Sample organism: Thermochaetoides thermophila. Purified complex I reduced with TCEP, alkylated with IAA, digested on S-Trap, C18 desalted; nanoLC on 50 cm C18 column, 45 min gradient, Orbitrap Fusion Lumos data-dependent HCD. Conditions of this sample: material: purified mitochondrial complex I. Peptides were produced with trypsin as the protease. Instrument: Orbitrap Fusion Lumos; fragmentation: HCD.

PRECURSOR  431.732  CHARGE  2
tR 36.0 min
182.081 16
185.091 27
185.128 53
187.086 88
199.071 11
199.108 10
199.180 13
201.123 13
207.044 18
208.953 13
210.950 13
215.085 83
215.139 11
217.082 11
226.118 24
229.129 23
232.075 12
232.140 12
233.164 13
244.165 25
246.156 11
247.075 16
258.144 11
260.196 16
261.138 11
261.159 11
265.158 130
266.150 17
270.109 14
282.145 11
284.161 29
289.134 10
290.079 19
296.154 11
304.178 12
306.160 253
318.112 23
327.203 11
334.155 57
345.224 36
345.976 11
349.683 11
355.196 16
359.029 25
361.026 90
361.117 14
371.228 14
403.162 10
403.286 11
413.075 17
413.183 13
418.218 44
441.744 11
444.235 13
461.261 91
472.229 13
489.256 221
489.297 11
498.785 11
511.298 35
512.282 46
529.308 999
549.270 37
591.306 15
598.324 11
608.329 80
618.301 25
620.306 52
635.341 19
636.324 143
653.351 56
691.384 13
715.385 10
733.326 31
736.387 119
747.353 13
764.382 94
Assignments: 185.091 [internal PS]; 229.129 [y2-NH3]; 246.156 [y2]; 258.144 [internal SVA]; 265.158 [y5²⁺]; 266.150 [internal PSV-H2O]; 284.161 [internal PSV]; 306.160 [a2]; 334.155 [b2]; 345.224 [y3]; 349.683 [y6-NH3²⁺]; 355.196 [internal PSVA]; 511.298 [y5-H2O]; 512.282 [y5-NH3]; 529.308 [y5]; 715.385 [y6]
Hits:
#1 FWPSVAR - 90%
PTMs: none
Calculated mass: 861.4497 Da
Taxon: Chaetomium thermophilum
Order not shown by the fragments: P3-S4, A6-R7